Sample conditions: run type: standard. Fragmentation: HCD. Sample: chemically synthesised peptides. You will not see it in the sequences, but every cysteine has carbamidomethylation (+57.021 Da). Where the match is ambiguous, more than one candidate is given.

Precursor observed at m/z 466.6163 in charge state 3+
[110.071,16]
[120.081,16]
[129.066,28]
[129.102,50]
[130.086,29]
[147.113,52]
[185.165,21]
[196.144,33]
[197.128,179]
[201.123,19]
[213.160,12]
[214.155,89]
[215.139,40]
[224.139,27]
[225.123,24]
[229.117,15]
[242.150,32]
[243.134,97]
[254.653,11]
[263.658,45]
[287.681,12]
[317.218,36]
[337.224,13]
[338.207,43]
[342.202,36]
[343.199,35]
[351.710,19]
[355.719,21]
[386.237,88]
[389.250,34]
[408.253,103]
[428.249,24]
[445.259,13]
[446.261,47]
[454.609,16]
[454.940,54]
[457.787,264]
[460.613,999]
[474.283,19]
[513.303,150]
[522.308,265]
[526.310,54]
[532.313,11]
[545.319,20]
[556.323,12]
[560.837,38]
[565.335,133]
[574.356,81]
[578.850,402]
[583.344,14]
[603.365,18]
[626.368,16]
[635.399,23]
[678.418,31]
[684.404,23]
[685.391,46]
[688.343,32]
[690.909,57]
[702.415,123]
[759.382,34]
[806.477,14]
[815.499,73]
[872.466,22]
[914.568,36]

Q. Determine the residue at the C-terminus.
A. Lysine [K].

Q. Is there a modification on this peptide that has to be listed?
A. The answer is no.

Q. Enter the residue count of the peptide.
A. Peptide length = 12 residues.

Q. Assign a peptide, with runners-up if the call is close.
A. QILEVIQKEGLK
Estimated probability: 99%
Other possibilities: none in contention

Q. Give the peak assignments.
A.
mz,ion
147.113,y1
317.218,y3
446.261,y4
574.356,y5
287.681,y5^2
702.415,y6
351.710,y6^2
815.499,y7
408.253,y7^2
914.568,y8
457.787,y8^2
522.308,y9^2
578.850,y10^2
386.237,y10^3
635.399,y11^2
242.150,b2
583.344,b5
626.368,b11^2
129.102,y1-H2O
130.086,y1-NH3
428.249,y4-H2O
684.404,y6-H2O
685.391,y6-NH3
343.199,y6-NH3^2
513.303,y9-H2O^2
224.139,b2-H2O
225.123,b2-NH3
337.224,b3-H2O
338.207,b3-NH3
565.335,b5-H2O
678.418,b6-H2O
806.477,b7-H2O
532.313,b9-H2O^2
214.155,a2
460.613,parent-H2O^3
185.165,int. VI-CO
201.123,int. EV-CO
213.160,int. VI
215.139,int. LE-CO
229.117,int. EV
243.134,int. LE
342.202,int. LEV
Probable second peptide in the scan: MRTLADALHTLR, 3+, precursor 466.59. Ions: y3 389.250, y4 526.310, b6 688.343, b7 759.382, b8 872.466